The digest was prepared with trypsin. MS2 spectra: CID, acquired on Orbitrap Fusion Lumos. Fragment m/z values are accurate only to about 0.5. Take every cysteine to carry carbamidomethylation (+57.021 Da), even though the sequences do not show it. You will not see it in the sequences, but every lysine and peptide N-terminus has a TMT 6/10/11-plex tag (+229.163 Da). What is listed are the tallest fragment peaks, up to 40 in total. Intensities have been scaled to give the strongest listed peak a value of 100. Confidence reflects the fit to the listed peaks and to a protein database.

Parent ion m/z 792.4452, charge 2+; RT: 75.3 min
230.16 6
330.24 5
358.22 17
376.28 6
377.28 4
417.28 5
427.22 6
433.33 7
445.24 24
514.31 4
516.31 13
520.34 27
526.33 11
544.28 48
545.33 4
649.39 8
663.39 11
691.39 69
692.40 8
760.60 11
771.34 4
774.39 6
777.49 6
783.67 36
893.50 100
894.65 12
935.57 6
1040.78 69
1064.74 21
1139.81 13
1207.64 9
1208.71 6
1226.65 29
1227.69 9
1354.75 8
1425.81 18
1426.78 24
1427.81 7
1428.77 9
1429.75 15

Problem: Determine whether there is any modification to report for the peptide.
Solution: No.

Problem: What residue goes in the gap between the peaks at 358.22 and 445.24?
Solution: The peaks are 87.02 apart, matching serine (S) with residue mass 87.03.

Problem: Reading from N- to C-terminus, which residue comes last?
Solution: K (lysine).

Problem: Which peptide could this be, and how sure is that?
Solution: QSVFPFESGK (firm, 99%)

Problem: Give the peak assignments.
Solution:
ion	m/z
a1+	330.24
b1+	358.22
y1+	376.28
a2+	417.28
b2-H2O+	427.22
y2+	433.33
b2+	445.24
a3+	516.31
y3+	520.34
b3-H2O+	526.33
b3+	544.28
b3+ iso1	545.33
y4+	649.39
a4+	663.39
b4+	691.39
b4+ iso1	692.40
b5-NH3+	771.34
parent-H2O++	783.67
y6+	893.50
y6+ iso1	894.65
b6+	935.57
y7+	1040.78
b7+	1064.74
y8+	1139.81
y9+	1226.65
y9+ iso1	1227.69

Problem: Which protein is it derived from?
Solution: Galectin-3 (LGALS3, P17931), residues 187 to 196.